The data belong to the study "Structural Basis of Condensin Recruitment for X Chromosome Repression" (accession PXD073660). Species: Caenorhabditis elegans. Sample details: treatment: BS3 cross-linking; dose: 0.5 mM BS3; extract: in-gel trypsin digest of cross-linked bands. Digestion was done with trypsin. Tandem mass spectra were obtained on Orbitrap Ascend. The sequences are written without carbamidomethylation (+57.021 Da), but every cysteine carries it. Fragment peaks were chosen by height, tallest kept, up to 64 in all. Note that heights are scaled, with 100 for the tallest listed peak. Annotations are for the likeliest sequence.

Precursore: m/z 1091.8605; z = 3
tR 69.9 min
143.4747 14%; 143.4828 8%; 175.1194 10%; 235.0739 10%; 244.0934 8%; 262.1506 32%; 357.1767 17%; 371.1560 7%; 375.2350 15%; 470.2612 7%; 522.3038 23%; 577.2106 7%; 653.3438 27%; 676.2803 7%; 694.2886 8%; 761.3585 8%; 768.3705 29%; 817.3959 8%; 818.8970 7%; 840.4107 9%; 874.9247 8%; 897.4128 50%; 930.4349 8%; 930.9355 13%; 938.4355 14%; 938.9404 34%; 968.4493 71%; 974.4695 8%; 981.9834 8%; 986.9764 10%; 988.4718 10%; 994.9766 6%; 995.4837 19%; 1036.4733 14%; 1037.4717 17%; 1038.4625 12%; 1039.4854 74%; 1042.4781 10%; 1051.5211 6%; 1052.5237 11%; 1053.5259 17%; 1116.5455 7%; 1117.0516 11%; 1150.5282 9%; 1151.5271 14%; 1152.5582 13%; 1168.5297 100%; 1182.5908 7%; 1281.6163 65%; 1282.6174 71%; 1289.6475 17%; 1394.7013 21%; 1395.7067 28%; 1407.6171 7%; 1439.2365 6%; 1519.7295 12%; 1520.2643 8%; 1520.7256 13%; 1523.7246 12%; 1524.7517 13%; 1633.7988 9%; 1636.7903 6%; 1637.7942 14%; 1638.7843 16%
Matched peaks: nothing assigned
Top candidate: unidentified
Observed mass: 3272.560 Da